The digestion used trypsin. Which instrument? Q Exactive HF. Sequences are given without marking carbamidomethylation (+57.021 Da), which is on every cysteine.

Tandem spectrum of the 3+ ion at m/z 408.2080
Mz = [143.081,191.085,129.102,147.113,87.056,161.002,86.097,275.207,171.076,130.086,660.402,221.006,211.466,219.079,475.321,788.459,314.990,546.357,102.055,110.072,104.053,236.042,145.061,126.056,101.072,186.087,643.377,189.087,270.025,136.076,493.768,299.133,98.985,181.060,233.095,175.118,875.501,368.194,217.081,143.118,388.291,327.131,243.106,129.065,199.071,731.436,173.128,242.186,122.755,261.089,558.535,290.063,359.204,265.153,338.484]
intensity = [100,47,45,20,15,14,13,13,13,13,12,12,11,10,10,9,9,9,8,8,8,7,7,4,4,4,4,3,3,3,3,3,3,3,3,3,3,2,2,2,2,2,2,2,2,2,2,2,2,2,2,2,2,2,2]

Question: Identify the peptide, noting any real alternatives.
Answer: SMESGANASLKK
Probability: 99%

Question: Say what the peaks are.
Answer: imm L/I = 86.10, imm N = 87.06, imm E = 102.06, imm M = 104.05, y1-H2O = 129.10, y1-NH3 = 130.09, y1 = 147.11, a2 = 191.09, b2 = 219.08, int. GAN = 243.11, y2 = 275.21, y3 = 388.29, y4 = 475.32, y10-H2O^2 = 493.77, y5 = 546.36, y6-NH3 = 643.38, y6 = 660.40, y7 = 731.44, y8 = 788.46, y9 = 875.50

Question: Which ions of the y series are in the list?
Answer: y1, y2, y3, y4, y5, y6, y7, y8 and y9.

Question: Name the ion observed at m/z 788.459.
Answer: m/z 788.459 is y8: the last 8 residues (GANASLKK), charge 1+.

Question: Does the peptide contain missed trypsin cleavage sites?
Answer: The chain stayed uncut after K11, which makes 1.

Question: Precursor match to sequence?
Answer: The calculated m/z equals 408.2081; accordingly, the error equals -0.1 ppm.